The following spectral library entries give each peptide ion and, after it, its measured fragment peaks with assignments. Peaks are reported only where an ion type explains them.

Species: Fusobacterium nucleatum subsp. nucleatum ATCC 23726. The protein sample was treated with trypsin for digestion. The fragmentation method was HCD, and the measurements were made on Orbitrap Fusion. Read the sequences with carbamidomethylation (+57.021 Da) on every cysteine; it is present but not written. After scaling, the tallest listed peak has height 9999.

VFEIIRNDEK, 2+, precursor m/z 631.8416
219.150 | 9999 a2
120.081 | 9610 imm. F
129.102 | 8458 y1-H2O
1016.540 | 6987 y8
147.113 | 5459 y1
258.145 | 5225 y2-H2O
247.145 | 5154 b2
987.527 | 4017 b8
887.497 | 3816 y7
774.413 | 3482 y6
130.086 | 3043 y1-NH3
376.188 | 2816 b3
276.156 | 2347 y2
1163.606 | 2083 y9
661.328 | 1793 y5
999.525 | 1524 y8-H2O+i
582.809 | 1400 y9^2+i
998.530 | 1311 y8-H2O
582.308 | 1219 y9^2
348.193 | 893 a3
How sure: secure